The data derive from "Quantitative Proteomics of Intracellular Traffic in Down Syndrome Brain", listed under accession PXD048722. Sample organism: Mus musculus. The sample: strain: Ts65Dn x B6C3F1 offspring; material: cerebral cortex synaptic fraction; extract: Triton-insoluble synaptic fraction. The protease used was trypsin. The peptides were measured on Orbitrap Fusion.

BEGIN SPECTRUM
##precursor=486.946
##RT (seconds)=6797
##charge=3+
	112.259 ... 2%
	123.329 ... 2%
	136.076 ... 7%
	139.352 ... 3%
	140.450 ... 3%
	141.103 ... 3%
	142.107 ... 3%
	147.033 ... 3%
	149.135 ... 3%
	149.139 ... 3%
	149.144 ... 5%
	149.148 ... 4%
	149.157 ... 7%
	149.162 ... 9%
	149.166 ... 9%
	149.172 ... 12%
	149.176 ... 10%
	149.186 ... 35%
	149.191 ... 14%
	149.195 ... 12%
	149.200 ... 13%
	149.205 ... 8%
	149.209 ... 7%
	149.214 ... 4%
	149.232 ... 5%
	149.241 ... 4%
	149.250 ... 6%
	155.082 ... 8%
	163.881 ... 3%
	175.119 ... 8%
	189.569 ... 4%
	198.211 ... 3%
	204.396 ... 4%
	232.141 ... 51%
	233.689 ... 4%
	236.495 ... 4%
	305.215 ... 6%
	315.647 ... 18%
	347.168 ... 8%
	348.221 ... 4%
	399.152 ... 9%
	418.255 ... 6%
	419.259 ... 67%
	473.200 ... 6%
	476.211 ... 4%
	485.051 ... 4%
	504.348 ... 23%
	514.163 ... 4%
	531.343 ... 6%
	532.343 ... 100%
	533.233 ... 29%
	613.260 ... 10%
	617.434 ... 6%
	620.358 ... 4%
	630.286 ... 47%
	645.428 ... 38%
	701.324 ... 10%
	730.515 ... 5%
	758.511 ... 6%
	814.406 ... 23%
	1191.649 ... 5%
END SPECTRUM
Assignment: (tmtpro)-NLILAPGEDGR (confidence 0.99)
Mods: a TMTpro tag on the N-terminus | Formula: C57[13C]7H108N16[15N]2O20 | Explained intensity: 65% | Bonds covered: 10 of 10 | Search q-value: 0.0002 | From protein: Neurofascin (Nfasc, Q810U3) | Stretches of unproven order: none
Explained peaks:
175.12: y1
232.14: y2
347.17: y3
476.21: y4
533.23: y5
630.29: y6
315.65: y6 2+
701.32: y7
814.41: y8
419.26: b1
532.34: b2
645.43: b3
758.51: b4
613.26: y6-NH3
504.35: a2
617.43: a3
730.52: a4
155.08: PG internal
399.15: PGED internal
305.22: whole tag